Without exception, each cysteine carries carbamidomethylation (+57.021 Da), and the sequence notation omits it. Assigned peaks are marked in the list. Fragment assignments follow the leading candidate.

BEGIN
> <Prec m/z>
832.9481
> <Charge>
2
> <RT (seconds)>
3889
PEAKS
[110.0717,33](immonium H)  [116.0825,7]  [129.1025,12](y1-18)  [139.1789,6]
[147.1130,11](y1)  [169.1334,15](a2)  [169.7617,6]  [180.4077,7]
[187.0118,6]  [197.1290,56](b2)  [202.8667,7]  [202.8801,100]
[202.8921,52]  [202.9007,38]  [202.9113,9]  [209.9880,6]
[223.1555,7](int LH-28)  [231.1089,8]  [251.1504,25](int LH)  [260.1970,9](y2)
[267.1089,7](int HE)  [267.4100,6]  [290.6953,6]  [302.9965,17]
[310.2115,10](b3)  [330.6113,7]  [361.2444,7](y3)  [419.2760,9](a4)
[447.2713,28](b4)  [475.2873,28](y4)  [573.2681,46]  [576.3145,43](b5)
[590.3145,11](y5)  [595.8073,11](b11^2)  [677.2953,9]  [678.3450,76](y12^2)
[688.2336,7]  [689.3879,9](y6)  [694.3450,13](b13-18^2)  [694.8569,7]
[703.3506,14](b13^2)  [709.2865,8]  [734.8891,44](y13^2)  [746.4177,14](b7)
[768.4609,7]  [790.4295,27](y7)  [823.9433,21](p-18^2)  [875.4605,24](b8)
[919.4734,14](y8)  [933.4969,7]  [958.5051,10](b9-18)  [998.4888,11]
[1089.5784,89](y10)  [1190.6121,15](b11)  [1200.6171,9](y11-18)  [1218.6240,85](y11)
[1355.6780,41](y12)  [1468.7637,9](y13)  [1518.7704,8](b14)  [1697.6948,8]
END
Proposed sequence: PVLHEGLETVDNTLK
Est. probability: 99%
Modified residues: none | Error: +2.1 ppm | Intensity explained: 68% | Bonds covered: 12 of 14 | From protein: BPI fold-containing family A member 2 (BPIFA2, Q96DR5) | Residues the ladder does not order: P1-V2, G6-L7

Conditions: The material is from Homo sapiens. The sample: material: saliva; clinical group: healthy. Fragmentation mode: HCD.